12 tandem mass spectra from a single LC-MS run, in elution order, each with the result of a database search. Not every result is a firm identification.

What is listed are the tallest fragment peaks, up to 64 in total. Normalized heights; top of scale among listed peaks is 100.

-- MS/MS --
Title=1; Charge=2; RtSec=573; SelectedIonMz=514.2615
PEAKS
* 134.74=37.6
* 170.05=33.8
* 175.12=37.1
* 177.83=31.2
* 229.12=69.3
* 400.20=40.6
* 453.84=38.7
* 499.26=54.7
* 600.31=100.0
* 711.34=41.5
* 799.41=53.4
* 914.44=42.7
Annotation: 229.12 = b2, 400.20 = y7(2+), 499.26 = y4, 600.31 = y5, 711.34 = y6-NH3, 799.41 = y7, 914.44 = y8
Likeliest peptide: LDAQTSAH[Carbamidomethyl]K 60%; LDAQTSAHK[Carbamidomethyl] 10%

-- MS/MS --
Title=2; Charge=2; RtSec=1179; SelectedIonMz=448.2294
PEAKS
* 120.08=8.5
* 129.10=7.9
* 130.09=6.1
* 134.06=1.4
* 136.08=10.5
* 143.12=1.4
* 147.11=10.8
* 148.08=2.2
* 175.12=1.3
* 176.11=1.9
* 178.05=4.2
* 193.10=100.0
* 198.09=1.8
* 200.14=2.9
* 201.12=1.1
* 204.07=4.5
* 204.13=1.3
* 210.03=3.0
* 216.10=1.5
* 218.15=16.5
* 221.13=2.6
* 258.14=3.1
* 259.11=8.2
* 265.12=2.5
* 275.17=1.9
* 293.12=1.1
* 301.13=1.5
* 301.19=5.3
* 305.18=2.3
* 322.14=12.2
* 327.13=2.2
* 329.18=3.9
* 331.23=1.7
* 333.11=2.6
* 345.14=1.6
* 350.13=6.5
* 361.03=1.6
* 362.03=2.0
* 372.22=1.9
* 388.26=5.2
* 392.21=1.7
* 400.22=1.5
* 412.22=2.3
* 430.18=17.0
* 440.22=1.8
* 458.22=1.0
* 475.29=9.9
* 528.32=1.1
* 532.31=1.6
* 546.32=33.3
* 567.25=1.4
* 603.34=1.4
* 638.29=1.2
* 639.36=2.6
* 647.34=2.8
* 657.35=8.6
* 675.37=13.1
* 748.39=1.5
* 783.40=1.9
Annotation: 129.10 = y1-H2O, 130.09 = y1-NH3, 136.08 = immonium Y, 147.11 = y1, 193.10 = a1, 198.09 = internal ASG-H2O, 200.14 = y2-H2O, 201.12 = y2-NH3, 216.10 = internal ASG, 218.15 = y2, 258.14 = internal SGI, 322.14 = a2, 329.18 = y7-H2O(2+), 331.23 = y3, 345.14 = internal EASG, 350.13 = b2, 388.26 = y4, 475.29 = y5, 528.32 = y6-H2O, 546.32 = y6, 657.35 = y7-H2O, 675.37 = y7
Likeliest peptide: [Carbamidomethyl]-YEASGIAK 70%

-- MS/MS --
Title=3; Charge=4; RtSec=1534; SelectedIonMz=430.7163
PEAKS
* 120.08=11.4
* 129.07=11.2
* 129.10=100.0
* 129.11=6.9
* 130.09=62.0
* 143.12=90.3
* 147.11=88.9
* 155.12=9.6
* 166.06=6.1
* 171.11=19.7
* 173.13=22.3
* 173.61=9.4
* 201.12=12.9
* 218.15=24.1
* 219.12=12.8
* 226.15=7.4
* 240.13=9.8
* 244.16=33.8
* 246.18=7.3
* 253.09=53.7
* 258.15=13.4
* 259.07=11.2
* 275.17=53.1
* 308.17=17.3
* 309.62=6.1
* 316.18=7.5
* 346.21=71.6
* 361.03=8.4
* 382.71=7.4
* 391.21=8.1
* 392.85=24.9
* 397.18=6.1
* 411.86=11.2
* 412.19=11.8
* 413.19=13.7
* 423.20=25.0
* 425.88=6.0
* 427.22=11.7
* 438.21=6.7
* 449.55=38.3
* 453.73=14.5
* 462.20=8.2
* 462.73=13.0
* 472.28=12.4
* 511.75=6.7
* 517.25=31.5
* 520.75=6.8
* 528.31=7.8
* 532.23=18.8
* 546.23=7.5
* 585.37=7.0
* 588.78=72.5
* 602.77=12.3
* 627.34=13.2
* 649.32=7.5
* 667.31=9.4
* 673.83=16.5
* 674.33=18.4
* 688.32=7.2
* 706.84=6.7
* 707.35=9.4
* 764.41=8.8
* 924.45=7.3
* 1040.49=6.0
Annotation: 120.08 = immonium F, 129.07 = internal AG, 129.10 = y1-H2O, 130.09 = y1-NH3, 143.12 = a2, 147.11 = y1, 171.11 = b2, 173.61 = y4(2+), 201.12 = y2-NH3, 218.15 = y2, 253.09 = internal HD, 258.15 = y3-NH3, 275.17 = y3, 308.17 = b3, 346.21 = y4, 382.71 = y8(2+), 423.20 = b4, 511.75 = y10-H2O(2+), 517.25 = y14(3+), 627.34 = y7, 649.32 = y12(2+), 706.84 = y13(2+), 764.41 = y8
Likeliest peptide: AVHDEKEFHD[Dehydrated]ALAGAK 85%

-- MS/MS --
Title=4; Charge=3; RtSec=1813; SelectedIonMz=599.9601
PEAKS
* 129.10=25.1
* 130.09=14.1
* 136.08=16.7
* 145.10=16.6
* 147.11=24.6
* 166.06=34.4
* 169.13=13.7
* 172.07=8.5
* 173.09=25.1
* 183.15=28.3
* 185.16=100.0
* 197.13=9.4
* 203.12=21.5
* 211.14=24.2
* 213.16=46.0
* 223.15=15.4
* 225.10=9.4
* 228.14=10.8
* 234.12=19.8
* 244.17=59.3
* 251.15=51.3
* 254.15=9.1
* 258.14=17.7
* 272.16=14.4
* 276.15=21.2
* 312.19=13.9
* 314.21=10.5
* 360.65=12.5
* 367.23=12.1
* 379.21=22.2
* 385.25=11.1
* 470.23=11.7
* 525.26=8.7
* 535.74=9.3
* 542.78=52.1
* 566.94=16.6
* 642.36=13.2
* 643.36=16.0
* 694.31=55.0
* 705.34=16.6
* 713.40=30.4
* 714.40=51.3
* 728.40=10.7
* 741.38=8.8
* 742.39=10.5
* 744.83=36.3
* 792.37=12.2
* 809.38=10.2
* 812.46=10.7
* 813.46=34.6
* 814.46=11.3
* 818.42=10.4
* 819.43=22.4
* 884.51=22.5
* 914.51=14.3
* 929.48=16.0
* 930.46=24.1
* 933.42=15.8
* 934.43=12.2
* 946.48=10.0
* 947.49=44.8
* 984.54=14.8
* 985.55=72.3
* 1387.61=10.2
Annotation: 129.10 = y1-H2O, 130.09 = y1-NH3, 136.08 = immonium Y, 147.11 = y1, 169.13 = a2, 197.13 = b2, 258.14 = y2-H2O, 276.15 = y2, 535.74 = y9(2+), 566.94 = y15(3+), 694.31 = y12(2+), 728.40 = b7, 744.83 = y13(2+), 792.37 = y14-H2O(2+), 933.42 = y8, 1387.61 = y12
Likeliest peptide: VPLTPGYHGVEQS[Formyl]EEK 35%

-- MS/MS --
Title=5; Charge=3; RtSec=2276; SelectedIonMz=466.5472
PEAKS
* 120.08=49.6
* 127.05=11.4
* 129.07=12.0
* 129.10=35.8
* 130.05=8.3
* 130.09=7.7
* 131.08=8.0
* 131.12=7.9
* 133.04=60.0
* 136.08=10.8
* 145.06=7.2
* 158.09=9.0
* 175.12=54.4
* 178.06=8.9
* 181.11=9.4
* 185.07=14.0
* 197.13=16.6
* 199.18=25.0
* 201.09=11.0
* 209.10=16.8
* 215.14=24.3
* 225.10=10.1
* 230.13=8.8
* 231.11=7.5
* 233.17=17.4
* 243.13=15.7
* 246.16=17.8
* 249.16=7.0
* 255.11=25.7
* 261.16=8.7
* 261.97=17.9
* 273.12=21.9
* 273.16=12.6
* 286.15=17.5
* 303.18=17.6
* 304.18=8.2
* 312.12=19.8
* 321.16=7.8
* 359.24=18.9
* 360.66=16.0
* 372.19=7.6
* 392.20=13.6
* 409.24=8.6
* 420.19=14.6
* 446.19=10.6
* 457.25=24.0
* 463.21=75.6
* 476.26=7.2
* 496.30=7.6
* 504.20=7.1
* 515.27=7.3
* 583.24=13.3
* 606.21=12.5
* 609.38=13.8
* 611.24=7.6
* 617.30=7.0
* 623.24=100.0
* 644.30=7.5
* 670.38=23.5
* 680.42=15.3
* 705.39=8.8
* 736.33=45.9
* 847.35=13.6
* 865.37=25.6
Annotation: 120.08 = immonium F, 127.05 = b2-H2O, 133.04 = immonium C(cam), 145.06 = b2, 158.09 = y1-NH3, 175.12 = y1, 215.14 = internal IE-CO, 233.17 = internal FI-CO, 243.13 = internal IE, 255.11 = b3-H2O, 261.16 = internal FI, 273.12 = b3, 286.15 = y2-NH3, 303.18 = y2, 312.12 = y4(2+), 420.19 = b4, 463.21 = y3, 606.21 = y4-NH3, 623.24 = y4, 644.30 = b6-H2O, 736.33 = y5, 847.35 = y6-H2O, 865.37 = y6
Likeliest peptide: GSQFIELC[Carbamidomethyl]C[Carbamidomethyl]QR 75%

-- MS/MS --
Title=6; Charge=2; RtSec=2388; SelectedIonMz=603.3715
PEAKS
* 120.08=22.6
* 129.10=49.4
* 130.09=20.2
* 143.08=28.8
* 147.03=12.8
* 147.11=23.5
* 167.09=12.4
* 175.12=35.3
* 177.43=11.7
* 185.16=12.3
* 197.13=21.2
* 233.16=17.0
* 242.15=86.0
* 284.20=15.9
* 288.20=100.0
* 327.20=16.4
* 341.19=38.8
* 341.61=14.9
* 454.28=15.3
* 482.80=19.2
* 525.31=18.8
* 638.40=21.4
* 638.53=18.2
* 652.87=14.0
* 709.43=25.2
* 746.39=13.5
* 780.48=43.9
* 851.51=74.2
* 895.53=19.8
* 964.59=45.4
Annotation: 129.10 = y1-H2O, 130.09 = y1-NH3, 143.08 = b2, 147.11 = y1, 242.15 = b3, 284.20 = internal AVI, 327.20 = internal IAAA, 341.19 = y2, 454.28 = y3, 482.80 = y9(2+), 525.31 = y4, 638.40 = y5, 709.43 = y6, 780.48 = y7, 851.51 = y8, 964.59 = y9
Likeliest peptide: AAVIAAAIALH[Carbamidomethyl]K 90%

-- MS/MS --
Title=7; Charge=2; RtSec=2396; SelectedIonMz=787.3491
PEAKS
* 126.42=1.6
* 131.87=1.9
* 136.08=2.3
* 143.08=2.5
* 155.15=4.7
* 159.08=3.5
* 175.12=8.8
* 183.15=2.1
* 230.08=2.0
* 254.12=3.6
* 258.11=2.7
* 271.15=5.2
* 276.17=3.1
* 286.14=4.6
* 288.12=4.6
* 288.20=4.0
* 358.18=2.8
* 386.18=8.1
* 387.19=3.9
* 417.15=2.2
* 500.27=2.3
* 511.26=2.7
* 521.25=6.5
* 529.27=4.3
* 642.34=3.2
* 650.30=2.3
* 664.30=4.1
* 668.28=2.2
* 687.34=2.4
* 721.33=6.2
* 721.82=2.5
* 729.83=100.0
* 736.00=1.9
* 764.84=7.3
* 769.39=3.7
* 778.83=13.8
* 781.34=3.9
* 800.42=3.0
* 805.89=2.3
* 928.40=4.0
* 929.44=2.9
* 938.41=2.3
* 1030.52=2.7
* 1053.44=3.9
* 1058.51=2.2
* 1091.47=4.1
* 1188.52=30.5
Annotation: 136.08 = immonium Y, 175.12 = y1, 230.08 = b2, 271.15 = internal NR, 276.17 = y2, 358.18 = a3, 386.18 = b3, 521.25 = y4, 650.30 = y5, 664.30 = y10-NH3(2+), 668.28 = internal PYFME, 721.33 = y11-NH3(2+), 729.83 = y11(2+), 778.83 = precursor-NH3(2+), 781.34 = y6, 928.40 = y7, 1053.44 = b8, 1091.47 = y8, 1188.52 = y9
Likeliest peptide: N[Deamidated]NRPYFMEMNTR 98%

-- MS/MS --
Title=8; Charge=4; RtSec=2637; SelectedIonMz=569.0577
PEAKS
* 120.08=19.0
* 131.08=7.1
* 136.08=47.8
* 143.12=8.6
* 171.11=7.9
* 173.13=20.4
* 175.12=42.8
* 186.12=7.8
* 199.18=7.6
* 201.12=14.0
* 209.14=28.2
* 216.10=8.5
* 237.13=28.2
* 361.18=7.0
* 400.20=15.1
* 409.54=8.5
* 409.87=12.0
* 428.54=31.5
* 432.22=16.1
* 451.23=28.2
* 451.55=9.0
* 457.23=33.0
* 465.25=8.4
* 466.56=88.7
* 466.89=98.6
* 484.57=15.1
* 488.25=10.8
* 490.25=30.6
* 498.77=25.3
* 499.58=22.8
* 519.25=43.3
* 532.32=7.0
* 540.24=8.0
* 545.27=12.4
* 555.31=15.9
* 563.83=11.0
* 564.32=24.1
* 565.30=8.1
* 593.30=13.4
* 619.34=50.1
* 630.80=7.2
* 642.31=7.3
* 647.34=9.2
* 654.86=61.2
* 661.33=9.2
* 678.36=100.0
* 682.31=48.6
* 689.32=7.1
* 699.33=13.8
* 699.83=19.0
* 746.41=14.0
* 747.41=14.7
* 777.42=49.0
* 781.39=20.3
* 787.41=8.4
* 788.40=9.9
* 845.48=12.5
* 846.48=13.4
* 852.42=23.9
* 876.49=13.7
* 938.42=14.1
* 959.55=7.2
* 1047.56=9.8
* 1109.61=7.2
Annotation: 136.08 = immonium Y, 143.12 = a1, 171.11 = b1, 175.12 = y1, 361.18 = y3, 432.22 = y4, 498.77 = b9(2+), 519.25 = y5, 555.31 = b10(2+), 619.34 = b11(2+), 654.86 = b12(2+), 682.31 = y6, 781.39 = y7, 852.42 = y8, 1109.61 = b10
Likeliest peptide: [Carbamidomethyl]-IIKTAHSMGIQAIAVYSAADR 50%; IIK[Carbamidomethyl]TAHSMGIQAIAVYSAADR 20%; IIKTAH[Carbamidomethyl]SMGIQAIAVYSAADR 10%

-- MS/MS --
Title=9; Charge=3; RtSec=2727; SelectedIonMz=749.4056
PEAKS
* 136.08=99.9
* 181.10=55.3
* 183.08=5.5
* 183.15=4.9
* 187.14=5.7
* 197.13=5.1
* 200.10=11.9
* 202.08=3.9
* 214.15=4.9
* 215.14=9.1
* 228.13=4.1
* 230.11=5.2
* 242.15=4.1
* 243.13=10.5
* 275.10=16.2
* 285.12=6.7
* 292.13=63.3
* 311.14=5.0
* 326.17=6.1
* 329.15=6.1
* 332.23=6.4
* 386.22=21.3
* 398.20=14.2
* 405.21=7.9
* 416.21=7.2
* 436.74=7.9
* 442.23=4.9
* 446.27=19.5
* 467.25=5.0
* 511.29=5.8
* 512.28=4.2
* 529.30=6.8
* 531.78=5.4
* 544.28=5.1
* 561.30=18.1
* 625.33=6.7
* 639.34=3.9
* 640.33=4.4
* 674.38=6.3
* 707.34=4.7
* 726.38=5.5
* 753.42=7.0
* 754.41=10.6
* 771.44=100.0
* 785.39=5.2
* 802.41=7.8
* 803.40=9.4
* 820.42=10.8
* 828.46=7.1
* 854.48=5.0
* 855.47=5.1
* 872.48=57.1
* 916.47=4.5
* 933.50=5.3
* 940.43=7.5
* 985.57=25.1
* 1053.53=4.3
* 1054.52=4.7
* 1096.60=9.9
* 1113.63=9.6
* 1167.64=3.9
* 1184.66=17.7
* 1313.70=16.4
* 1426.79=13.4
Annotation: 136.08 = immonium Y, 187.14 = internal TI-CO, 197.13 = internal TI-H2O, 200.10 = internal AQ, 202.08 = internal NS, 214.15 = internal QL-CO, 215.14 = internal TI, 228.13 = internal LN, 242.15 = internal QL, 243.13 = internal IE, 275.10 = b2-NH3, 292.13 = b2, 311.14 = internal EAQ-H2O, 326.17 = internal PID, 329.15 = internal EAQ, 332.23 = y2, 386.22 = y6(2+), 405.21 = b3, 416.21 = internal LNST, 436.74 = y7(2+), 442.23 = internal IEAQ, 446.27 = y3, 561.30 = y4, 625.33 = internal PIDNK[Carbamidomethyl], 674.38 = y5, 707.34 = b6, 753.42 = y6-H2O, 754.41 = y6-NH3, 771.44 = y6, 802.41 = b7-H2O, 803.40 = b7-NH3, 820.42 = b7, 854.48 = y7-H2O, 872.48 = y7, 916.47 = b8-NH3, 933.50 = b8, 985.57 = y8, 1096.60 = y9-NH3, 1113.63 = y9, 1167.64 = y10-NH3, 1184.66 = y10, 1313.70 = y11, 1426.79 = y12
Likeliest peptide: YQLNSTIIEAQITPIDNK[Carbamidomethyl]K 70%; YQLNSTIIEAQITPIDNKK[Carbamidomethyl] 5%

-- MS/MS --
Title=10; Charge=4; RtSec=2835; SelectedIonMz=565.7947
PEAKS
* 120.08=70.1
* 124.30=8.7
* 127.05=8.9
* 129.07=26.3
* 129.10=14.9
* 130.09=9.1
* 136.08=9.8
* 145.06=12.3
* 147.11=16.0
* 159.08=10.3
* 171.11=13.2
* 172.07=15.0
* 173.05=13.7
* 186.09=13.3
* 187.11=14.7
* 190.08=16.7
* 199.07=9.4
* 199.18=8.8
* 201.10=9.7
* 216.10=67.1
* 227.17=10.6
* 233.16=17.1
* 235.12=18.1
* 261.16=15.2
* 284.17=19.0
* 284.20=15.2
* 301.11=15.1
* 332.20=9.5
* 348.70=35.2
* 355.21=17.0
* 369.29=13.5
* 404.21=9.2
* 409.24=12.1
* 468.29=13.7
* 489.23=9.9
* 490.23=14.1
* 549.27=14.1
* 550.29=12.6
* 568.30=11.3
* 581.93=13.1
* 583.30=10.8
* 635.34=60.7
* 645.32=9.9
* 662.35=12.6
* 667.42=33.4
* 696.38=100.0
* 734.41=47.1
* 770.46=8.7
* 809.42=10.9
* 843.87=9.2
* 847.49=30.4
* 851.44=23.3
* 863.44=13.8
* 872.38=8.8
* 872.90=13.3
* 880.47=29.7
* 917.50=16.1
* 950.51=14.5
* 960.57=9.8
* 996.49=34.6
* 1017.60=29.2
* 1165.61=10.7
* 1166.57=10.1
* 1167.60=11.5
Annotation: 120.08 = immonium F, 129.10 = y1-H2O, 130.09 = y1-NH3, 145.06 = internal GD-CO, 147.11 = y1, 171.11 = internal IG, 173.05 = internal GD, 186.09 = internal GQ, 199.07 = b2-NH3, 216.10 = b2, 233.16 = internal IF-CO, 235.12 = internal PH, 261.16 = internal IF, 284.17 = y2, 301.11 = internal N[Deamidated]GQ, 332.20 = internal IFA, 348.70 = y6(2+), 355.21 = y3, 404.21 = y7-NH3(2+), 468.29 = y4, 490.23 = y9-NH3(2+), 549.27 = b5, 583.30 = b11(2+), 662.35 = b6, 696.38 = y6, 809.42 = b7, 863.44 = b8-NH3, 880.47 = b8, 996.49 = y9, 1165.61 = b11
Likeliest peptide: TNVPHIFAIGDVN[Deamidated]GQPMLAHK 85%

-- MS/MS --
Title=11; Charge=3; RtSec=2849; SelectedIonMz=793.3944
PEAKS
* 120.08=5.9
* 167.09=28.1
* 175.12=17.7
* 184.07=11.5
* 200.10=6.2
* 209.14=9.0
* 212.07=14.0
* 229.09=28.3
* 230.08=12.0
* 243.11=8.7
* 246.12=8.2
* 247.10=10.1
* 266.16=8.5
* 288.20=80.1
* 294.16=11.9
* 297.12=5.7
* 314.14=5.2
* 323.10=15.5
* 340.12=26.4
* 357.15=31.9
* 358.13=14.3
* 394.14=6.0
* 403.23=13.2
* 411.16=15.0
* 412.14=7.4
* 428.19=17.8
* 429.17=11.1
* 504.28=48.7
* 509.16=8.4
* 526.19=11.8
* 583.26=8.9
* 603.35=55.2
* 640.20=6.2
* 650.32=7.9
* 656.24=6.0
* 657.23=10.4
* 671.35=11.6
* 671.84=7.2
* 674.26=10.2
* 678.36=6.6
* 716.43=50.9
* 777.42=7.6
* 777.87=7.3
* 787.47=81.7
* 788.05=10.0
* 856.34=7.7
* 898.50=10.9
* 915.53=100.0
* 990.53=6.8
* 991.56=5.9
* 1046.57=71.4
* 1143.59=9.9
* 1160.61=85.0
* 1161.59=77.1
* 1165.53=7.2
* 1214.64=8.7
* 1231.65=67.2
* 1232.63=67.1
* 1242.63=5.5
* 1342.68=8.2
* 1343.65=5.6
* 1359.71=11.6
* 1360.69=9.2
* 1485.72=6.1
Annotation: 120.08 = immonium F, 167.09 = a1, 175.12 = y1, 266.16 = a2, 294.16 = b2, 650.32 = b5, 678.36 = y5, 777.42 = y6, 990.53 = y8
Likeliest peptide: [Carbamidomethyl]-HVEVQIMADNHGNVVNLFER 20%; H[Carbamidomethyl]VEVQIMADNHGNVVNLFER 15%

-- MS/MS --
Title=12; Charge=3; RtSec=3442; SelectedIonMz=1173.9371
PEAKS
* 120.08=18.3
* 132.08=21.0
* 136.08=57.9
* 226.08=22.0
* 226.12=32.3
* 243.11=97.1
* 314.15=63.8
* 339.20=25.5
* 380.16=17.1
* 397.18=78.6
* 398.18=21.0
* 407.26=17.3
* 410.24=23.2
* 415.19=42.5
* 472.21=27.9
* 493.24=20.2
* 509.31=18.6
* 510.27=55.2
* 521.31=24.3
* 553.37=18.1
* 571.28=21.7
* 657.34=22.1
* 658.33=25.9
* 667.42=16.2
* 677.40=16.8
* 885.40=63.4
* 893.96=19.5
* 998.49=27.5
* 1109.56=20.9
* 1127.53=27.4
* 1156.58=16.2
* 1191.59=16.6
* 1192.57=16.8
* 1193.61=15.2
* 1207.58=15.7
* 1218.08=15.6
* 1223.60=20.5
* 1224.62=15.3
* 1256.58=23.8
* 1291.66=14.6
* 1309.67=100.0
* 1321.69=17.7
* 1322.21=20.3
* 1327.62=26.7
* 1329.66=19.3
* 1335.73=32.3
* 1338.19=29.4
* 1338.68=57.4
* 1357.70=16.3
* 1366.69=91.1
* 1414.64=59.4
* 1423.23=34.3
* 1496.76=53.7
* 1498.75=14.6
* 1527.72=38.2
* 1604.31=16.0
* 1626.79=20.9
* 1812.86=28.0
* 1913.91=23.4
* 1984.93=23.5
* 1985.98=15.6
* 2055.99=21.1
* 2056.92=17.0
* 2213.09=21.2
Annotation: 120.08 = immonium F, 226.08 = b2-NH3, 243.11 = b2, 314.15 = b3, 397.18 = b4-H2O, 407.26 = internal PPLV, 415.19 = b4, 472.21 = y3, 510.27 = b5-H2O, 571.28 = y4, 657.34 = b6-H2O, 658.33 = b6-NH3, 885.40 = y8, 998.49 = y9, 1127.53 = y10, 1256.58 = y11, 1309.67 = y25(2+), 1327.62 = y12, 1329.66 = y26-NH3(2+), 1338.19 = y26(2+), 1338.68 = y26(2+) isotope, 1357.70 = y27-H2O(2+), 1366.69 = y27(2+), 1414.64 = y13, 1423.23 = y28(2+), 1496.76 = y29(2+), 1527.72 = y14, 1626.79 = y15, 1812.86 = y17, 1913.91 = y18, 1984.93 = y19, 2055.99 = y20
Likeliest peptide: NQATIFLGGPPLVK[Formyl]AATGEVISAEELGGAEVHC[Carbamidomethyl]R 75%; NQATIFLGGPPLVKAAT[Formyl]GEVISAEELGGAEVHC[Carbamidomethyl]R 5%

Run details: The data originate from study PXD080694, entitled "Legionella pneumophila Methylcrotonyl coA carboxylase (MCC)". Species in the dataset: Legionella pneumophila subsp. pneumophila and Legionella pneumophila subsp. pneumophila str. Philadelphia 1. Sample conditions: strain: Philadelphia 1 (ATCC 33152); extract: StrepXT affinity purification, SDS-PAGE gel band. Enzyme: trypsin. Instrument for these spectra: Orbitrap Exploris 240.